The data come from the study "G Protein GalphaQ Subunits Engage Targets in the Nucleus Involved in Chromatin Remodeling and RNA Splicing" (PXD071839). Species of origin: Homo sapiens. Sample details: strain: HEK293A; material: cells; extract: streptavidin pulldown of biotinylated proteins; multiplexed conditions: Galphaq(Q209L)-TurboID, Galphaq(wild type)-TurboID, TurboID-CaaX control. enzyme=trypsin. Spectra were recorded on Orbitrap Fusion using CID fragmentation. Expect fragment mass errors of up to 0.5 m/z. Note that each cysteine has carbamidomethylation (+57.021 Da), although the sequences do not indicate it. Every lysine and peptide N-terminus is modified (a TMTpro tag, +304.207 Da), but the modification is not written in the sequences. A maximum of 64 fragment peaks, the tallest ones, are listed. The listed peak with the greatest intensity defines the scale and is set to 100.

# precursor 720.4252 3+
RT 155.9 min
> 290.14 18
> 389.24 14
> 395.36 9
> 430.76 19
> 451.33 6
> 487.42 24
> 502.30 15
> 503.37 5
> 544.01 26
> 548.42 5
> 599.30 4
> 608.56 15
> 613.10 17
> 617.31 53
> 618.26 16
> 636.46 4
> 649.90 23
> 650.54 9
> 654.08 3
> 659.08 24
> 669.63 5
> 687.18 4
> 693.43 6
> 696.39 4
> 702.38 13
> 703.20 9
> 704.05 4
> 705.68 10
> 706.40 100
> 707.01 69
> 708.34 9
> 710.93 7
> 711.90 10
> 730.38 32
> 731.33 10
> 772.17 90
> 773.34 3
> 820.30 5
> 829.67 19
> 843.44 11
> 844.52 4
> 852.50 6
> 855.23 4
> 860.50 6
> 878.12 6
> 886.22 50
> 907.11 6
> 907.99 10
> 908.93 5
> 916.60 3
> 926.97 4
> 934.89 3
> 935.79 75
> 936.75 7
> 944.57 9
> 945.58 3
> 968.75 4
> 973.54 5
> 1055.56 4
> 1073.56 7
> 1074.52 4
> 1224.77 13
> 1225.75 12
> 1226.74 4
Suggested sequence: TALQAALLETLLDLVDR
Certainty: high, 99%
Modified residues: only the fixed ones | Molecular formula: C90[13C]7H168N22[15N]2O30 | Calculated monoisotopic mass: 2158.2534 Da | Error: +0.2 ppm | Explained intensity: 71% | Observed mass: 2158.254 Da
Peak assignments:
- y2+, 290.14
- y3+, 389.24
- b5++, 395.36
- b6++, 430.76
- b7++, 487.42
- y4+, 502.30
- y4+ 13C, 503.37
- b8++, 544.01
- b9++, 608.56
- y5+, 617.31
- y5+ 13C, 618.26
- b10-H2O++, 649.90
- y11++, 650.54
- b10++, 659.08
- b11-H2O++, 706.40
- y6+, 730.38
- y6+ 13C, 731.33
- b12++, 772.17
- b13++, 829.67
- y7+, 843.44
- y7+ 13C, 844.52
- b6+, 860.50
- b14++, 886.22
- b15++, 935.79
- y8+, 944.57
- b7+, 973.54
- y9-H2O+, 1055.56
- y9+, 1073.56
- y9+ 13C, 1074.52